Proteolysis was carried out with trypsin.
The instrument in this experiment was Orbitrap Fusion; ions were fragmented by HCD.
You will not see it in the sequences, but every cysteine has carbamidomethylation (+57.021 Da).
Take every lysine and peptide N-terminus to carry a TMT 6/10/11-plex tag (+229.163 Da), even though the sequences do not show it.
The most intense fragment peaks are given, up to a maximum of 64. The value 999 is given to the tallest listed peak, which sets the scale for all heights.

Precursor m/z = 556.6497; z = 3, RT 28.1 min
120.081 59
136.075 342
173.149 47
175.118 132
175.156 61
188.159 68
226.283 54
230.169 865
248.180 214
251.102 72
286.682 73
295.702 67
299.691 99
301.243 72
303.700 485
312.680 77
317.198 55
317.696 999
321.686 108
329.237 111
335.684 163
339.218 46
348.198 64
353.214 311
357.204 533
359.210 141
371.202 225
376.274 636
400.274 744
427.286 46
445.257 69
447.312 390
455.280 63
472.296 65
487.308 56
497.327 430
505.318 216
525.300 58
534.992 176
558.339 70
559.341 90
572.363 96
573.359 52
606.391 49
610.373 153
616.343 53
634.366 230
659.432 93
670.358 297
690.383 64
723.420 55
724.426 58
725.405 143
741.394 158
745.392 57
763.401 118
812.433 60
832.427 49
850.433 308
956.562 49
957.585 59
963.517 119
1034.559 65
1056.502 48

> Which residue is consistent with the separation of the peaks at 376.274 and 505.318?
Gap: 129.044 | Match: glutamate (E) | Residue mass: 129.043

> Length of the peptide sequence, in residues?
Residue count: 11.

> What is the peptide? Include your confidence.
VAPHALSEEEK 0.99

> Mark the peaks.
tag ion at 230.169, a1 at 301.243, b4²⁺ at 317.696, b1 at 329.237, b5²⁺ at 353.214, y1 at 376.274, b2 at 400.274, y2-H2O at 487.308, b3 at 497.327, y2 at 505.318, y3-H2O at 616.343, y10²⁺ at 670.358, y4-H2O at 745.392, y4 at 763.401, y5-H2O at 832.427, y5 at 850.433, y6 at 963.517, y7 at 1034.559